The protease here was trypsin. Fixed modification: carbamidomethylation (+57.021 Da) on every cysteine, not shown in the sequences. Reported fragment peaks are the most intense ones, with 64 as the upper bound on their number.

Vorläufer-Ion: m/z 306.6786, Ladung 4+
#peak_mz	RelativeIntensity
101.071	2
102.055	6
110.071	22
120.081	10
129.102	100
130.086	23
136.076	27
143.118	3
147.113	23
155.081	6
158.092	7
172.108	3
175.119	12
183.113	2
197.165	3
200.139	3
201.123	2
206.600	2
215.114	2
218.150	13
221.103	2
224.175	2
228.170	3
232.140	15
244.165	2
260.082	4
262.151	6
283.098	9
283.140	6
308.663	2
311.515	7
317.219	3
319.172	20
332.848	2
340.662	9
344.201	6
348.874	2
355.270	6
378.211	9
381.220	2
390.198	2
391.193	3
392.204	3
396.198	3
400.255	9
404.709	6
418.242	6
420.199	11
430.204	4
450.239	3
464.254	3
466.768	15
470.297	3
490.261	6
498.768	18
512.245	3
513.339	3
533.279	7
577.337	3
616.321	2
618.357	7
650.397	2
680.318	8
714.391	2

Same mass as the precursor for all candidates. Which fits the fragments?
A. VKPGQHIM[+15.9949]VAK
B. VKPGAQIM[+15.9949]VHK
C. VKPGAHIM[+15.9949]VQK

It's A: VKPGQHIM[+15.9949]VAK. Matched fragment ions of the b and y series: 10 for A, 5 for B and 5 for C.

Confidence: 99%
Fragment matches: 101.071 = Imm-Q | 110.071 = Imm-H | 129.102 = y1-18 | 130.086 = y1-17 | 147.113 = y1 | 183.113 = b4-17^2 | 200.139 = y2-18 | 201.123 = y2-17 | 218.150 = y2 | 228.170 = b2 | 283.140 = int. PGQ | 317.219 = y3 | 332.848 = y9^3 | 400.255 = y4-64 | 418.242 = y8-64^2 | 420.199 = int. PGQH | 450.239 = y8^2 | 464.254 = y4 | 466.768 = y9-64^2 | 498.768 = y9^2 | 513.339 = y5-64 | 533.279 = int. PGQHI | 577.337 = y5 | 650.397 = y6-64 | 680.318 = int. PGQHIM[+15.9949] | 714.391 = y6